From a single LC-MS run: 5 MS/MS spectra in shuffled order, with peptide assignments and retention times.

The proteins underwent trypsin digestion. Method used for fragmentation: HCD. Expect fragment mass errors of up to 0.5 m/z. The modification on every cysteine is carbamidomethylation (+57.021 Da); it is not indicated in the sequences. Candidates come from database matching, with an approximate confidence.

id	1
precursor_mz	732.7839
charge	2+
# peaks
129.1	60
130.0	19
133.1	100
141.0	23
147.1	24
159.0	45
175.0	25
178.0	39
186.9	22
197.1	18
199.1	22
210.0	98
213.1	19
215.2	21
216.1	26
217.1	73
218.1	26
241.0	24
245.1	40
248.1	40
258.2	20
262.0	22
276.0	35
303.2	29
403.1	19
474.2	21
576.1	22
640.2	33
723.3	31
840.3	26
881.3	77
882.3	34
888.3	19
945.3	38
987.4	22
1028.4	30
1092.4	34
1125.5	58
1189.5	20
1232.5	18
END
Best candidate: DCPFGTFGM(+15.99)ECK
Match confidence: 0.99
Close rivals: none close
Fragment matches:
mz,ion
129.1,y1-H2O
248.1,a2
945.3,y8
276.0,b2
1092.4,y9
640.2,y5
147.1,y1
258.2,b2-H2O
1189.5,y10
888.3,y7
Elution time: 46.6 minutes

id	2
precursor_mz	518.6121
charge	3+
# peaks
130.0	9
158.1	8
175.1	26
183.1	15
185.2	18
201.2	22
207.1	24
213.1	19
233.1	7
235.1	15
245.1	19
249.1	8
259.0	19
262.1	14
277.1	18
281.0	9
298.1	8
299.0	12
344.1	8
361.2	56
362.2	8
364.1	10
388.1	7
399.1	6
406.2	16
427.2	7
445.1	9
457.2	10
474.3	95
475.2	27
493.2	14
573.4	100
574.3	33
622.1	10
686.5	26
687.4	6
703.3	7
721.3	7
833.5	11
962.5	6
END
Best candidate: EVSFEEFIVLVSR
Match confidence: 0.99
Close rivals: none close
Fragment matches:
mz,ion
573.4,y5
474.3,y4
361.2,y3
574.3,y5 iso1
475.2,y4 iso1
686.5,y6
175.1,y1
201.2,a2
245.1,y2-NH3
262.1,y2
833.5,y7
457.2,y4-NH3
445.1,b4-H2O
158.1,y1-NH3
298.1,b3-H2O
362.2,y3 iso1
703.3,b6-H2O
721.3,b6
962.5,y8
687.4,y6 iso1
Elution time: 93.8 minutes

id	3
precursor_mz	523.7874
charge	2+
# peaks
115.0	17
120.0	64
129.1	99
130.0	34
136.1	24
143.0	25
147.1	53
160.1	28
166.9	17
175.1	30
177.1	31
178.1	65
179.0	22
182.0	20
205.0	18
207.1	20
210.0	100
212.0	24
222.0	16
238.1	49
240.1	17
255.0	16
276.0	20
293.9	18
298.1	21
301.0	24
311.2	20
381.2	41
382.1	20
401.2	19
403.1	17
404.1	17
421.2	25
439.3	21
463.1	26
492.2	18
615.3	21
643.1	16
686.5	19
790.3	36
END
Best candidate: KQFYVSFK
Match confidence: 0.99
Close rivals: none close
Fragment matches:
mz,ion
129.1,y1-H2O
120.0,imm. F
147.1,y1
381.2,y3
790.3,y6
136.1,imm. Y
293.9,y2
240.1,b2-NH3
643.1,y5
Elution time: 41.6 minutes

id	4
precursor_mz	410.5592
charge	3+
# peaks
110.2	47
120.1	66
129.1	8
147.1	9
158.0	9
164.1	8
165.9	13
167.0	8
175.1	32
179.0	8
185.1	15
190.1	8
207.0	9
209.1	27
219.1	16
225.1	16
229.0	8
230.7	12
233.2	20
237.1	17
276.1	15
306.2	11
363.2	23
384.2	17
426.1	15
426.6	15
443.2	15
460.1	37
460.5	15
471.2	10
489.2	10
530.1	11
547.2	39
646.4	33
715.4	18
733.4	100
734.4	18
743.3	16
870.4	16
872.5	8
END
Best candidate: IFVHSVSPSTR
Match confidence: 0.99
Close rivals: none close
Fragment matches:
mz,ion
733.4,y7
120.1,imm. F
110.2,imm. H
547.2,y5
460.1,y4
646.4,y6
175.1,y1
363.2,y3
233.2,a2
715.4,y7-H2O
734.4,y7 iso1
870.4,y8
276.1,y2
443.2,y4-NH3
230.7,y4^2
Elution time: 32.4 minutes

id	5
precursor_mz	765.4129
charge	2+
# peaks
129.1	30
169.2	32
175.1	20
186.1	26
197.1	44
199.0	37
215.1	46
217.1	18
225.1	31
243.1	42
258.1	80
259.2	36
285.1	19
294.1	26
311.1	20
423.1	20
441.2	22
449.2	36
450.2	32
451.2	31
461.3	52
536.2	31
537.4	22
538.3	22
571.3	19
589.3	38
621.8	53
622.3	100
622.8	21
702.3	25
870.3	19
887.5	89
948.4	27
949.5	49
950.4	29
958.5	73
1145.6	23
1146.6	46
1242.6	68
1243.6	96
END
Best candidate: ELESLAGQLQSQVK
Match confidence: 0.99
Close rivals: none close
Fragment matches:
mz,ion
887.5,y8
958.5,y9
461.3,y4
215.1,a2
243.1,b2
589.3,y5
225.1,b2-H2O
536.2,y10^2
129.1,y1-H2O
702.3,y6
441.2,b4-H2O
571.3,y5-H2O
Elution time: 54.7 minutes